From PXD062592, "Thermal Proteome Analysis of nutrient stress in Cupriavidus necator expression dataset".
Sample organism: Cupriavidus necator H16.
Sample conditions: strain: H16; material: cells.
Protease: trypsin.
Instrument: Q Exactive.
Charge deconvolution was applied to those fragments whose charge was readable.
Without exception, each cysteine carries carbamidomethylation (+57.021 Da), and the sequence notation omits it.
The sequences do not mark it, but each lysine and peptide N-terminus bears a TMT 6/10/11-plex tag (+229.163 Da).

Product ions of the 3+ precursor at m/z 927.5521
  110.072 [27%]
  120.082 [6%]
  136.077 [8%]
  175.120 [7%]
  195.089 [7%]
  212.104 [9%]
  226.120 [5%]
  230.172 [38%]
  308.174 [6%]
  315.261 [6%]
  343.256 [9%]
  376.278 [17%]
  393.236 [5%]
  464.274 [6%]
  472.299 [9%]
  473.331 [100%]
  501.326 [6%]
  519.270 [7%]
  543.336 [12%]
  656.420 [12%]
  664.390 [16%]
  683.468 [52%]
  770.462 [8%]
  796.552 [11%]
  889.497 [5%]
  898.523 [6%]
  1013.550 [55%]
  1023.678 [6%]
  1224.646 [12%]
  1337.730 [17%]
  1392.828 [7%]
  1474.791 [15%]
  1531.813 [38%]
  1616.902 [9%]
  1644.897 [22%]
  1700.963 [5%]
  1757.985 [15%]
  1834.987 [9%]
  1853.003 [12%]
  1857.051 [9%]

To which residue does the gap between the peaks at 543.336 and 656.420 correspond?
Observed 113.084, residue mass 113.084, matched to leucine or isoleucine (L/I).

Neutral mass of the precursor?
The calculation (m/z − 1.00728) × 3 returns 2779.634 Da.

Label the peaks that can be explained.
{"376.28": "y1 +K", "473.33": "y2 +P", "683.47": "y4 +PL", "796.55": "y5 +L", "1023.68": "y7 +VQ", "343.26": "b1 +I", "472.30": "b2 +E", "543.34": "b3 +A", "656.42": "b4 +L", "770.46": "b5 +N", "898.52": "b6 +Q", "1013.55": "b7 +D", "1224.65": "b9 +PN", "1337.73": "b10 +I", "1474.79": "b11 +H", "1531.81": "b12 +G", "1644.90": "b13 +I", "1757.99": "b14 +L", "1857.05": "b15 +V", "315.26": "a1", "1616.90": "a13", "195.09": "internal-HG", "212.10": "internal-PN", "308.17": "internal-IHG", "519.27": "internal-PNIHG", "110.07": "imm H", "230.17": "tag ion"}

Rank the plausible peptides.
#1 IEALNQDPNIHGILVQLPLPK | confident, 99%

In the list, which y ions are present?
y1, y2, y4, y5 and y7.

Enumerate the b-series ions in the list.
b1, b2, b3, b4, b5, b6, b7, b9, b10, b11, b12, b13, b14 and b15.

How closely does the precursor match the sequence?
Theory gives m/z 927.5528; the error is then -0.8 ppm.